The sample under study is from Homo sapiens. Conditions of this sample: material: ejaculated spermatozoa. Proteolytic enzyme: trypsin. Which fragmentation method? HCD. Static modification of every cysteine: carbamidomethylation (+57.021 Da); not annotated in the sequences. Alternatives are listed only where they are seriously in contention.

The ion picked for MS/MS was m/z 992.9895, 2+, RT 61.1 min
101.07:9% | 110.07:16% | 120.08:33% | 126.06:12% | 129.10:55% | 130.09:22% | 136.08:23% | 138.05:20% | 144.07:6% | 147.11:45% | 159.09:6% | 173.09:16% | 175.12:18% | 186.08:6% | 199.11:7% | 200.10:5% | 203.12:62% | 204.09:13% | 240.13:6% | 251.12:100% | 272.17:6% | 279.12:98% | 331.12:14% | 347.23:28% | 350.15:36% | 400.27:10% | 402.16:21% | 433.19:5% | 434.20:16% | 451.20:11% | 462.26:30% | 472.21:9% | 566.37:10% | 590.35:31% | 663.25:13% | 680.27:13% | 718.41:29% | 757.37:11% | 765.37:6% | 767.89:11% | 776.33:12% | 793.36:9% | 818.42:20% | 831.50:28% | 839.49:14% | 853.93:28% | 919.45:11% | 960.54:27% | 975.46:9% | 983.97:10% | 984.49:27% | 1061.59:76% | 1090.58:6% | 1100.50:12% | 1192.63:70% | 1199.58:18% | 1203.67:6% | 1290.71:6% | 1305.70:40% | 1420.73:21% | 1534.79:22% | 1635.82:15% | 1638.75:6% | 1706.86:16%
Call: FMATNDLMTELQKDSIK 99%
Formula: C85H141N21O29S2
Calculated monoisotopic mass: 1983.9645 Da
Backbone bonds with an ion: 15 of 16
Source protein: Cullin-associated NEDD8-dissociated protein 1 (CAND1, Q86VP6)
Location: 24-40
Protein's organism: Homo sapiens
Observed mass: 1983.964 Da
Order not fixed by the main ion series: S15-I16
Peak annotations:
147.11 → y1 +K
347.23 → y3 +SI
462.26 → y4 +D
590.35 → y5 +K
718.41 → y6 +Q
831.50 → y7 +L
960.54 → y8 +E
1061.59 → y9 +T
1192.63 → y10 +M
1305.70 → y11 +L
1420.73 → y12 +D
1534.79 → y13 +N
767.89 → y13++
1635.82 → y14 +T
818.42 → y14++
1706.86 → y15 +A
853.93 → y15++
919.45 → y16++ +M
279.12 → b2 +FM
350.15 → b3 +A
451.20 → b4 +T
680.27 → b6 +ND
793.36 → b7 +L
1638.75 → b14
129.10 → y1-H2O
130.09 → y1-NH3
433.19 → b4-H2O
663.25 → b6-NH3
776.33 → b7-NH3
251.12 → a2
983.97 → prec-H2O++
984.49 → prec-NH3++
173.09 → int. AT
331.12 → int. TND
402.16 → int. ATND
101.07 → imm Q
120.08 → imm F